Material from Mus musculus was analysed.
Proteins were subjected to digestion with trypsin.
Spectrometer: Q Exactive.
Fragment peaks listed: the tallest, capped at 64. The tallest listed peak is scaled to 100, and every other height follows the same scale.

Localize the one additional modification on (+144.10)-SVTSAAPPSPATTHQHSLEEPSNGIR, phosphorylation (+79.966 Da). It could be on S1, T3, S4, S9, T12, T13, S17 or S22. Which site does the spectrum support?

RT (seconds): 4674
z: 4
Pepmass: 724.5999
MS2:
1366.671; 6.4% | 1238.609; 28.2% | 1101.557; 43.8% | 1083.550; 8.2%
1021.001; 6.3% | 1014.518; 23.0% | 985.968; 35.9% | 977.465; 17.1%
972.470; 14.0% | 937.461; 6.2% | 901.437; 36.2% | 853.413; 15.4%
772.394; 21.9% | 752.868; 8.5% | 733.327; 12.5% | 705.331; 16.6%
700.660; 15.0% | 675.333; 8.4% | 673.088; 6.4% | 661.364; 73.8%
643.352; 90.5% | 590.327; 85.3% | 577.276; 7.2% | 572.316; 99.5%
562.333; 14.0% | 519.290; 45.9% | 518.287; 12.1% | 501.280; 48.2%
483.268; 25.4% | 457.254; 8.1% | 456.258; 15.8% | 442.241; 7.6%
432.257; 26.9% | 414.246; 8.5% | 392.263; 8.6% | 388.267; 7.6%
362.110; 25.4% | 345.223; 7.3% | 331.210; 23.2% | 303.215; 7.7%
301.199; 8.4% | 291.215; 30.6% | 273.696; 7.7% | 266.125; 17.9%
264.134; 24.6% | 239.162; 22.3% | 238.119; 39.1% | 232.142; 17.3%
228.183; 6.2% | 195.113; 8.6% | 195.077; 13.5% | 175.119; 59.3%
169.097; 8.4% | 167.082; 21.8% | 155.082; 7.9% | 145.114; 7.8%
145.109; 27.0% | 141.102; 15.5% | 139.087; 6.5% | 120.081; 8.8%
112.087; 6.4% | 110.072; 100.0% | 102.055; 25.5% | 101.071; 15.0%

The ions y15++ at 853.413 and y17++ at 937.461 fit S9 and not T12. The ion evidence from y15++ at 853.413 and y17++ at 937.461 matches a modified S9 and not a modification on T13. Localization to S9 is in line with b4 at 519.290, b5 at 590.327 and b6 at 661.364; localization to S4 is not. S9 bears the modification, and the peptide is (+144.10)-SVTSAAPPS(+79.97)PATTHQHSLEEPSNGIR.

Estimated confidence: 0.98
Peaks accounted for:
  175.119 y1
  345.223 y3
  643.352 y6
  772.394 y7
  901.437 y8
  1014.518 y9
  1101.557 y10
  1238.609 y11
  1366.671 y12
  853.413 y15++
  937.461 y17++
  232.142 b1
  331.210 b2
  432.257 b3
  519.290 b4
  590.327 b5
  661.364 b6
  442.241 y4-NH3
  1083.550 y10-H2O
  414.246 b3-H2O
  501.280 b4-H2O
  572.316 b5-H2O
  303.215 a2
  562.333 a5
  141.102 internal AP-CO
  169.097 internal AP
  195.113 internal PP
  266.125 internal HQ
  362.110 internal PPS(+79.97)
  101.071 immonium Q
  102.055 immonium E
  110.072 immonium H
  112.087 immonium R-NH3
  145.109 intact tag